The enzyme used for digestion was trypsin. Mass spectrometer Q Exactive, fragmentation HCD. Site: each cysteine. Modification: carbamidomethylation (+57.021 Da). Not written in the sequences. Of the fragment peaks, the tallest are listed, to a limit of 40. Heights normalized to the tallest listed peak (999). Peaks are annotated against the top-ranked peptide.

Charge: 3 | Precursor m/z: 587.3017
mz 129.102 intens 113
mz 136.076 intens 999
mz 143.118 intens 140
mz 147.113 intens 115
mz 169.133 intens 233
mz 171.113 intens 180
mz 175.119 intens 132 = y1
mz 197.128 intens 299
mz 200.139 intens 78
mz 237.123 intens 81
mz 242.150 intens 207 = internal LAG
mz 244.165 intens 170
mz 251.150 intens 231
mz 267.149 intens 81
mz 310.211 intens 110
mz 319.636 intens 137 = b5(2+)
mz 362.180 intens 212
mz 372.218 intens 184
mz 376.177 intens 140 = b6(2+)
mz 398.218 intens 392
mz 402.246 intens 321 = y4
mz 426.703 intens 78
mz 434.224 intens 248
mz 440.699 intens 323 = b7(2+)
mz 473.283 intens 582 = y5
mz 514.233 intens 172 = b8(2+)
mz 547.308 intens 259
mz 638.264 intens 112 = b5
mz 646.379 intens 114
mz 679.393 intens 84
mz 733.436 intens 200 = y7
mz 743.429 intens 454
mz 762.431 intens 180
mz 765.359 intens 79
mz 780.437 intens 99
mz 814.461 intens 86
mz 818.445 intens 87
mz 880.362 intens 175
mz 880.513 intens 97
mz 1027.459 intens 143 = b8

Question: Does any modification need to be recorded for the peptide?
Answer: No, there is none to report.

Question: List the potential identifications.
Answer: DHRDNLEFFLAGIGR, 99%
Further peaks fit a co-eluting peptide: IHFPLATYAPVISAEK, 3+, precursor 586.33. Ions: y1 147.113 | b2 251.150 | b3 398.218 | y4 434.224 | y5 547.308 | y6 646.379 | b6 679.393 | y7 743.429 | b7 780.437 | y8 814.461